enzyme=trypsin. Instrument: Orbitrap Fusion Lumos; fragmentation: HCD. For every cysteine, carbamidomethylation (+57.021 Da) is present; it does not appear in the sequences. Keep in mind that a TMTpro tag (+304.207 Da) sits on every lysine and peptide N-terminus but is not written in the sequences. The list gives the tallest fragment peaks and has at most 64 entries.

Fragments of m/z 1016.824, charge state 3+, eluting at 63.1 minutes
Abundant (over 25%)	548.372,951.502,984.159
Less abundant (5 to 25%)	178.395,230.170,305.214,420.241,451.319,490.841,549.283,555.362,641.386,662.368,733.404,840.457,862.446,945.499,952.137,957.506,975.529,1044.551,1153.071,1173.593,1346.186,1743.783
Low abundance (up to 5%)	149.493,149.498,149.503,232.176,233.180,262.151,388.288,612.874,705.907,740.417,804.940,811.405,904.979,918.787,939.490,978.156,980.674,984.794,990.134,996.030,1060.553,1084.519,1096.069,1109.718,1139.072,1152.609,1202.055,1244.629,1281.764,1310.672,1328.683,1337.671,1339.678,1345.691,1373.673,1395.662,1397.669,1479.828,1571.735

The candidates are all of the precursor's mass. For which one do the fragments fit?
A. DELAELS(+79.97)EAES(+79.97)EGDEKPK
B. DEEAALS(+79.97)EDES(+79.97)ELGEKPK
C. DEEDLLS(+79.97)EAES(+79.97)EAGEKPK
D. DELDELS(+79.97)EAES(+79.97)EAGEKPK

A.

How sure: near certain
Identified fragments: y1+ = 451.319, y2+ = 548.372, y3+ = 980.674, y3++ = 490.841, y4+ = 1109.718, y4++ = 555.362, y5++ = 612.874, y6+ = 1281.764, y6++ = 641.386, y7++ = 705.907, b1+ = 420.241, b2+ = 549.283, b3+ = 662.368, b4+ = 733.404, b5+ = 862.446, b6+ = 975.529, y8-H3PO4+ = 1479.828, y8-H3PO4++ = 740.417, y9-H3PO4++ = 804.940, y10-H3PO4++ = 840.457, y11-H3PO4++ = 904.979, b7-H3PO4+ = 1044.551, b8-H3PO4+ = 1173.593, b9-H3PO4+ = 1244.629, b10-H3PO4+ = 1373.673, b16-H3PO4++ = 1202.055, precursor-H3PO4+++ = 984.159, cleaved tag = 305.214